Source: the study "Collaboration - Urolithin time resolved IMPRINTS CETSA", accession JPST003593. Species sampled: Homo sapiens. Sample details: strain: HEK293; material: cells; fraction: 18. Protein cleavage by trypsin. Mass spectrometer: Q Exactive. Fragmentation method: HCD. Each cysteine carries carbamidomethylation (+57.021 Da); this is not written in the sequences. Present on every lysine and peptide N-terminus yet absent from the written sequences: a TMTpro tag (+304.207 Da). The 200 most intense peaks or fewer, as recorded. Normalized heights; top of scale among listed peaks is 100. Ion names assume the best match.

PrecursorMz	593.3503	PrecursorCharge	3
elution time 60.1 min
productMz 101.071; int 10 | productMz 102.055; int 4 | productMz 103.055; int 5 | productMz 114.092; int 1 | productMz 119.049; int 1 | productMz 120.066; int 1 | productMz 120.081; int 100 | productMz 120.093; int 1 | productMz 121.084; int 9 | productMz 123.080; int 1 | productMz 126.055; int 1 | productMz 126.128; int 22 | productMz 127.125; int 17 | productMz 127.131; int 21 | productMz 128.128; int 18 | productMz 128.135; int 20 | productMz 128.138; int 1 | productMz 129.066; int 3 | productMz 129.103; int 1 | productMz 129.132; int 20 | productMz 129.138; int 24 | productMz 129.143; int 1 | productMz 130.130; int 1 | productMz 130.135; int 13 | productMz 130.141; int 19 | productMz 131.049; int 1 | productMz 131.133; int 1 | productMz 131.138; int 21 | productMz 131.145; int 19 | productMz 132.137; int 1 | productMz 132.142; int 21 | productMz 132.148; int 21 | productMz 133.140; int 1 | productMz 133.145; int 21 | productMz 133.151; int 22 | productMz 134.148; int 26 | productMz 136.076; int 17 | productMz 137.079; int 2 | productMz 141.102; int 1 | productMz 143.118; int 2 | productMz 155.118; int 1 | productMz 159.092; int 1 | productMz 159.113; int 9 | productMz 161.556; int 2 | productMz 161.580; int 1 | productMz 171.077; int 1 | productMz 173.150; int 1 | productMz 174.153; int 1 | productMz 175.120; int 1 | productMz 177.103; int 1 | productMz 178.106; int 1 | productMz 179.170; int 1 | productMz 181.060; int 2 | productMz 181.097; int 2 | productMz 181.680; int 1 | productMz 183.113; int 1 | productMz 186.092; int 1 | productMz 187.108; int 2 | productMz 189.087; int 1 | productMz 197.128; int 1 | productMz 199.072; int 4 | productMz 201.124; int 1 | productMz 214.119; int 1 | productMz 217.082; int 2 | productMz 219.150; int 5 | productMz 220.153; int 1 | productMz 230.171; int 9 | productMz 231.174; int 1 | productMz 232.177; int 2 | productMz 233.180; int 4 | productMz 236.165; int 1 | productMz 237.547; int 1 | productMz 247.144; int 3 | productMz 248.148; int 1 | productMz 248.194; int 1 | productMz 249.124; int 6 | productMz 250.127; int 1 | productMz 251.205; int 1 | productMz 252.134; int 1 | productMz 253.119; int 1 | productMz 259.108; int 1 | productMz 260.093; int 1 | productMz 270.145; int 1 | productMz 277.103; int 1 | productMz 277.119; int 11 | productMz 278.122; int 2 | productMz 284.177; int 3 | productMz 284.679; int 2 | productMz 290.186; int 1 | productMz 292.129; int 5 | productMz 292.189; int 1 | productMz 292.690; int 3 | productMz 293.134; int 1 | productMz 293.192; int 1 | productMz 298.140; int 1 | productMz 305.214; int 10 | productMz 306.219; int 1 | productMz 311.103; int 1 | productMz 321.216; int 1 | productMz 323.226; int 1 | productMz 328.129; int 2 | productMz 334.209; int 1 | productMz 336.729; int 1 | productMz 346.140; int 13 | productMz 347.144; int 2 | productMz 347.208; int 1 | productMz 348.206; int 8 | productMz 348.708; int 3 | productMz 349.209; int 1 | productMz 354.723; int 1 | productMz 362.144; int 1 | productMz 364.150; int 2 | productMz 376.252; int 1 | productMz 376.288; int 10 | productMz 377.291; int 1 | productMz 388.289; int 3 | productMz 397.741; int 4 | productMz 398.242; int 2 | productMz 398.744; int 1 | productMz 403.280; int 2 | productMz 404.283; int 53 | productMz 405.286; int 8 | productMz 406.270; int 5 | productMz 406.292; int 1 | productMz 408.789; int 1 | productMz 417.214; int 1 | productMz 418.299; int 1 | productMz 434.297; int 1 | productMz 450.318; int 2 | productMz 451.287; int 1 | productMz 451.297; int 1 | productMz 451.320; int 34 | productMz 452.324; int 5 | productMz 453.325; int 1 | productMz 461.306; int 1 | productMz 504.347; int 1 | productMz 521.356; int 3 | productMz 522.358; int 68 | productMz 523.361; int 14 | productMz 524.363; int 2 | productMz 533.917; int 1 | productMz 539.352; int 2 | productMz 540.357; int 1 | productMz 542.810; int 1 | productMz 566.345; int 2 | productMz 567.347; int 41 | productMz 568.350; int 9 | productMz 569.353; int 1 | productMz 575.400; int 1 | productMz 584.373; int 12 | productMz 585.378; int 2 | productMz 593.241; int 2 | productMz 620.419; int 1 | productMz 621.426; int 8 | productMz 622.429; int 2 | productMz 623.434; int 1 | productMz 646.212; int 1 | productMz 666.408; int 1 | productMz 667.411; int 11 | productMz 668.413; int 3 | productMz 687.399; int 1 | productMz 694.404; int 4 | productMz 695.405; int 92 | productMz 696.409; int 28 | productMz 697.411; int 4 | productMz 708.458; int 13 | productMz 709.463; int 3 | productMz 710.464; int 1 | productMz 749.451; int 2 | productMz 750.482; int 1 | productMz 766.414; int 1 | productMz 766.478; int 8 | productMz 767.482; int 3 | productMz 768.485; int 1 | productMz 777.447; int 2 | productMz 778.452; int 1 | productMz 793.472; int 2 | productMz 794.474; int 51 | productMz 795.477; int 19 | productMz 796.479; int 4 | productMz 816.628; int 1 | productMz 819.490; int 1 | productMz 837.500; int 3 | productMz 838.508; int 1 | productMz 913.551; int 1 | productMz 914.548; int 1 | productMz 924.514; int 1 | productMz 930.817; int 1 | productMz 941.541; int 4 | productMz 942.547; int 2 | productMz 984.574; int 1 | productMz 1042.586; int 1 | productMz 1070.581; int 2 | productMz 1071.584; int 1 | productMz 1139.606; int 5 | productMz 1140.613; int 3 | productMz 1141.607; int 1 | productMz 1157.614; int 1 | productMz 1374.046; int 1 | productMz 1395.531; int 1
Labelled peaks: y1 at 451.320; y2 at 522.358; y3 at 621.426; y4 at 708.458; y5 at 837.500; y6 at 984.574; b1 at 404.283; b2 at 567.347; b3 at 695.405; b4 at 794.474; b5 at 941.541; b6 at 1070.581; b7 at 1157.614; y1-NH3 at 434.297; y2-H2O at 504.347; y5-H2O at 819.490; b4-NH3 at 777.447; b5-NH3 at 924.514; b7-H2O at 1139.606; a1 at 376.288; a2 at 539.352; a3 at 667.411; a4 at 766.478; a5 at 913.551; a6 at 1042.586; internal SV-CO at 159.113; internal SV at 187.108; internal ES-CO at 189.087; internal ES-H2O at 199.072; internal ES at 217.082; internal VF-CO at 219.150; internal VF at 247.144; internal FE-CO at 249.124; internal FE-H2O at 259.108; internal FE at 277.119; internal YQ at 292.129; internal FES-H2O at 346.140; internal FES at 364.150; imm. Q at 101.071; imm. E at 102.055; imm. F at 120.081; imm. Y at 136.076; whole tag at 305.214; tag reporter at 126.128; tag reporter at 127.125; tag reporter at 127.131; tag reporter at 128.128; tag reporter at 128.135; tag reporter at 128.138; tag reporter at 129.132; tag reporter at 129.138; tag reporter at 129.143; tag reporter at 130.130; tag reporter at 130.135; tag reporter at 130.141; tag reporter at 131.133; tag reporter at 131.138; tag reporter at 131.145; tag reporter at 132.137; tag reporter at 132.142; tag reporter at 132.148; tag reporter at 133.140; tag reporter at 133.145; tag reporter at 133.151; tag reporter at 134.148; imm. F+i at 121.084; imm. Y+i at 137.079; internal VF-CO+i at 220.153; internal VF+i at 248.148; internal FE-CO+i at 250.127; internal FE+i at 278.122; internal YQ+i at 293.134; whole tag+i at 306.219; internal FES-H2O+i at 347.144; a1+i at 377.291; b1+i at 405.286; b1+2i at 406.292; y1+i at 452.324; y1+2i at 453.325; y2+i at 523.361; y2+2i at 524.363; a2+i at 540.357; b2+i at 568.350; b2+2i at 569.353; y3+i at 622.429; y3+2i at 623.434; a3+i at 668.413; b3+i at 696.409; b3+2i at 697.411; y4+i at 709.463; y4+2i at 710.464; a4+i at 767.482; a4+2i at 768.485; b4-NH3+i at 778.452; b4+i at 795.477; b4+2i at 796.479; y5+i at 838.508; a5+i at 914.548; b5+i at 942.547; b6+i at 1071.584; b7-H2O+i at 1140.613; b7-H2O+2i at 1141.607
Best candidate: VYQVFESVAK, near certain
Molecular formula: C71[13C]14H134N14[15N]4O22
Calculated mass: 1777.0271 Da
Backbone bonds with an ion: 9 of 9
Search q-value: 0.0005
Protein: 2-methoxy-6-polyprenyl-1,4-benzoquinol methylase, mitochondrial (COQ5, Q5HYK3)
Measured neutral mass: 1777.029 Da